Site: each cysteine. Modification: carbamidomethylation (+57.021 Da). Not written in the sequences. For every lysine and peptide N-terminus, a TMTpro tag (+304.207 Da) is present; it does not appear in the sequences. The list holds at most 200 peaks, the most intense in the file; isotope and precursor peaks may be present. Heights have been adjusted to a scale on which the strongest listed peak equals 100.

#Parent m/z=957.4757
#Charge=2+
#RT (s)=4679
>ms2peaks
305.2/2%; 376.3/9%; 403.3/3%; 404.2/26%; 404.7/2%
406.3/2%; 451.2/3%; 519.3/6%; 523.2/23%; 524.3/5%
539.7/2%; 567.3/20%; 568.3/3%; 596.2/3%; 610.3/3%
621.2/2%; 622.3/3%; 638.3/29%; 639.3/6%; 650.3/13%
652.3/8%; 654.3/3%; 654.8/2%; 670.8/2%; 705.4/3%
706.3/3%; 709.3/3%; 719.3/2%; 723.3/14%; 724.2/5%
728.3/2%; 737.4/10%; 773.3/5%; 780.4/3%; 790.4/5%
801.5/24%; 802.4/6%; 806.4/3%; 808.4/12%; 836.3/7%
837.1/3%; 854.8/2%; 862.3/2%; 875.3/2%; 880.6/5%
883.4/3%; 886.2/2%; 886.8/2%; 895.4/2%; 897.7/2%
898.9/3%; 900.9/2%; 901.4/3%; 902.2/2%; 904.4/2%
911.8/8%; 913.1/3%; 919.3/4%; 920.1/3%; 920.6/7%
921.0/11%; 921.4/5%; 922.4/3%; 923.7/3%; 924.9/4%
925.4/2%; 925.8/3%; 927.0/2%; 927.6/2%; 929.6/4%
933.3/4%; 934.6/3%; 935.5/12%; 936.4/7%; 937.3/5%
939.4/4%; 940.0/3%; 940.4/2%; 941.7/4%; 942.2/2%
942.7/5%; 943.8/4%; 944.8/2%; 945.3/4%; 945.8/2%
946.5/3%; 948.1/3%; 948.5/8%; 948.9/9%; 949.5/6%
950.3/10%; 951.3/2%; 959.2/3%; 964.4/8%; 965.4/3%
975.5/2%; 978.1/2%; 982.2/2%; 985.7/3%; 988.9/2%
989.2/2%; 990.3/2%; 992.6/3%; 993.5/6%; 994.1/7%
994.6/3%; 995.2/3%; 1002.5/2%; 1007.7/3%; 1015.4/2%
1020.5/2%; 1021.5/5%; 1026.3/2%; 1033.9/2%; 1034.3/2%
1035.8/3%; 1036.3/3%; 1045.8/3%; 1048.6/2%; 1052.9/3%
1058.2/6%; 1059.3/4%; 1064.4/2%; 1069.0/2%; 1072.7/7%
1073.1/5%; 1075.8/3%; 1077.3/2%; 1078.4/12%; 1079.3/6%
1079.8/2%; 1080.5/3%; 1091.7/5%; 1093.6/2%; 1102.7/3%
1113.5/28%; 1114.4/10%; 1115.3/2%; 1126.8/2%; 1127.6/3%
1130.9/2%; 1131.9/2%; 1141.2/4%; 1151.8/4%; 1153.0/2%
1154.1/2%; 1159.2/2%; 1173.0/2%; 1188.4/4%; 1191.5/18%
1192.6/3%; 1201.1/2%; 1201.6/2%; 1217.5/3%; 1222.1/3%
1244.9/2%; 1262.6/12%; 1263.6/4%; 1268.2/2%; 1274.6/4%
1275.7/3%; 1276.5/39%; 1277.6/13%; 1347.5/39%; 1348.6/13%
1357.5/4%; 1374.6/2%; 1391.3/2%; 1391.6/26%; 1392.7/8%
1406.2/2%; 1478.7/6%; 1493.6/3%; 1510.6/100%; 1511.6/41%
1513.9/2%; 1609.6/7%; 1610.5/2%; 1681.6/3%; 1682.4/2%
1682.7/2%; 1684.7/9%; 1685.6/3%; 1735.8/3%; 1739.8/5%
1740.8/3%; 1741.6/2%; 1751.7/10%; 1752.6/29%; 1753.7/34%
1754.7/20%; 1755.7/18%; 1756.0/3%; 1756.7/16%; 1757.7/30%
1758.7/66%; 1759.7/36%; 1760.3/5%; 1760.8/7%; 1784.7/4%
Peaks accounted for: a1 376.3 | b1 404.2 | y4 523.2 | y4 13C 524.3 | b2 567.3 | b2 13C 568.3 | a3 610.3 | b3 638.3 | b3 13C 639.3 | y5 652.3 | y6-NH3 706.3 | y6 723.3 | y6 13C 724.2 | b4 801.5 | b4 13C 802.4 | y7 836.3 | y7 13C 837.1 | y8-NH3 933.3 | parent-H2O(2+) 948.5 | y8 950.3 | y8 13C 951.3 | b5 964.4 | b5 13C 965.4 | b6 1078.4 | b6 13C 1079.3 | y9 1113.5 | y9 13C 1114.4 | b7 1191.5 | b7 13C 1192.6 | b8 1262.6 | b8 13C 1263.6 | y10 1276.5 | y10 13C 1277.6 | y11 1347.5 | y11 13C 1348.6 | b9 1391.6 | b9 13C 1392.7 | b10 1478.7 | y12-NH3 1493.6 | y12 1510.6 | y12 13C 1511.6 | b12 1739.8 | b12 13C 1740.8
Proposed sequence: VYAYYNLAESCTR
Reliability: near certain, 99%
Mods: only the fixed ones
Formula: C79[13C]7H129N19[15N]2O26S
Error: +2.9 ppm
Matched intensity: 44%
Backbone bonds with an ion: 11 of 12
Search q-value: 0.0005

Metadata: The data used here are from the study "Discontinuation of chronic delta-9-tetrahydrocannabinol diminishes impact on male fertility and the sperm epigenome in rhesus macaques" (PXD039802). The biological material was derived from Macaca mulatta. Recorded for this sample: run type: fraction series; material: seminal fluid; mixed conditions: pre-THC, moderate THC, heavy THC and post-discontinuation samples plus pooled reference. Proteins were digested with trypsin. The spectra were recorded on Orbitrap Fusion. Expect fragment mass errors of up to 0.5 m/z.